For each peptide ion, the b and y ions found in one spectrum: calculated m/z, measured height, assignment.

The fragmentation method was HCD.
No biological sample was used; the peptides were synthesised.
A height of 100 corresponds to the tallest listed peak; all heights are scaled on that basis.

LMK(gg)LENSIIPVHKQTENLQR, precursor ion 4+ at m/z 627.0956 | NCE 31
175.119,3[y1]  245.132,2[b2]  450.581,12[y11+++]  465.739,3[b7++]  487.270,3[b3]  488.276,4[y12+++]
508.778,5[y8++]  530.305,3[y4]  577.307,25[y9++]  600.354,2[b4]  626.841,13[y10++]  627.350,23[b10++]
659.347,2[y5]  675.368,100[y11++]  729.396,4[b5]  731.910,39[y12++]  754.417,6[y18+++]  760.395,5[y6]
788.452,7[y13++]  798.097,2[y19+++]  831.968,6[y14++]  843.439,2[b6]  888.453,9[y7]  888.989,3[y15++]
930.471,10[b7]  953.511,3[y16++]  1016.548,7[y8]  1043.555,7[b8]  1045.557,2[b17++]  1153.607,3[y9]
1349.728,2[y11]